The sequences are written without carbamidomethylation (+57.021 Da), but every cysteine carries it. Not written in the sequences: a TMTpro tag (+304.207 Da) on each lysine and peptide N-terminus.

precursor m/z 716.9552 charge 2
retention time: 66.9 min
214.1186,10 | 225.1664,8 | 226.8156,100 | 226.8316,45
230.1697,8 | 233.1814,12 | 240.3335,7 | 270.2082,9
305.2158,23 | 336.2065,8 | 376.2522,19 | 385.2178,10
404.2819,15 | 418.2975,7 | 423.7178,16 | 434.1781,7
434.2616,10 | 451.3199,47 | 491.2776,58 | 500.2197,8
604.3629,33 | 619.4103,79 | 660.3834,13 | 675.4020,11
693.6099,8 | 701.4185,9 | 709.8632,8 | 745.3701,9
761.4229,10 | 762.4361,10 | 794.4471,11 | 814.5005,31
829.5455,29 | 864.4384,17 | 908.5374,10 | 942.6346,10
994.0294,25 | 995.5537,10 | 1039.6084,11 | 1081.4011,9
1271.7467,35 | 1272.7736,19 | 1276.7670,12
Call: ADLPIPAK
Conf.: 99%
Alternative assignments: none close
Mods: only the fixed ones; Formula: C54[13C]14H115N11[15N]4O17; Theoretical neutral mass: 1431.8946 Da; Share of listed intensity explained: 40%; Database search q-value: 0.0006; Species: Bdellovibrio bacteriovorus; Precursor neutral mass: 1431.896 Da; Residues the ladder does not order: P6-A7
Matched peaks:
214.1186,10 (n/a) | 225.1664,8 (n/a) | 226.8156,100 (n/a) | 226.8316,45 (n/a)
230.1697,8 (n/a) | 233.1814,12 (n/a) | 240.3335,7 (n/a) | 270.2082,9 (n/a)
305.2158,23 (cleaved tag) | 336.2065,8 (n/a) | 376.2522,19 (b1) | 385.2178,10 (n/a)
404.2819,15 (n/a) | 418.2975,7 (n/a) | 423.7178,16 (n/a) | 434.1781,7 (n/a)
434.2616,10 (n/a) | 451.3199,47 (y1) | 491.2776,58 (b2) | 500.2197,8 (n/a)
604.3629,33 (b3) | 619.4103,79 (y3) | 660.3834,13 (n/a) | 675.4020,11 (n/a)
693.6099,8 (n/a) | 701.4185,9 (b4) | 709.8632,8 (n/a) | 745.3701,9 (n/a)
761.4229,10 (n/a) | 762.4361,10 (n/a) | 794.4471,11 (n/a) | 814.5005,31 (b5)
829.5455,29 (y5) | 864.4384,17 (n/a) | 908.5374,10 (n/a) | 942.6346,10 (y6)
994.0294,25 (n/a) | 995.5537,10 (n/a) | 1039.6084,11 (n/a) | 1081.4011,9 (n/a)
1271.7467,35 (n/a) | 1272.7736,19 (n/a) | 1276.7670,12 (n/a)

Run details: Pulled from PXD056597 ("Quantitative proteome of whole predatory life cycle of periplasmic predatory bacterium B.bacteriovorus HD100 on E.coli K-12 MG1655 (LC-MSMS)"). The analysed material came from Bdellovibrio bacteriovorus HD100. Sample conditions: strain: HD100 and K-12 MG1655; material: cell pellet; genotype: wild type; medium: Ca/HEPES buffer. The proteins were cleaved with trypsin. Spectra from Orbitrap Fusion Lumos.